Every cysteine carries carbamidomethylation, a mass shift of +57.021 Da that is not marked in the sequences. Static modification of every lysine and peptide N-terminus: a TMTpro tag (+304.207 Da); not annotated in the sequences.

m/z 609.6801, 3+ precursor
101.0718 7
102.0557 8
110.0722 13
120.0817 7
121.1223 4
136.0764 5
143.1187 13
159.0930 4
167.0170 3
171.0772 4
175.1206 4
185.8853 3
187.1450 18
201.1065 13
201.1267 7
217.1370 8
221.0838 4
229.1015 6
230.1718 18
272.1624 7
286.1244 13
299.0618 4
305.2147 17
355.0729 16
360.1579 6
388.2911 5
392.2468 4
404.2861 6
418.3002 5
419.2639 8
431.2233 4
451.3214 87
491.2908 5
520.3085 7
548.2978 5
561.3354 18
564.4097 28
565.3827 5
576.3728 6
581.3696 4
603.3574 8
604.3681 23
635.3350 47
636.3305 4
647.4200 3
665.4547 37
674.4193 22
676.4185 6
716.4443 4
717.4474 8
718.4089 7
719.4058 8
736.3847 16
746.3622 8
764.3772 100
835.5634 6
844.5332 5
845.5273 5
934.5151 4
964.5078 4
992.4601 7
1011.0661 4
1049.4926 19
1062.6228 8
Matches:
- NTDEPMGITLK	0.99
Modifications: only the fixed ones
Chemical formula: C67[13C]14H137N15[15N]4O25S
Calculated monoisotopic mass: 1826.0105 Da
Precursor error: +4.4 ppm
Cleavages seen: 9 of 10
Source protein: Peripheral plasma membrane protein CASK (Cask, O70589)
Location: 496-506
Ion assignments:
764.3772	b4
451.3214	y1
635.3350	b3
665.4547	y3
564.4097	y2
1049.4926	b7
305.2147	cleaved tag
736.3847	a4
201.1065	int PM-CO
286.1244	int PMG
746.3622	b4-H2O
419.2639	b1
102.0557	imm E
272.1624	int GIT
520.3085	b2
835.5634	y5
229.1015	int PM

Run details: Sample species: Mus musculus. Sample details: material: medial prefrontal cortex. Enzyme: trypsin. The data come from Orbitrap Fusion Lumos.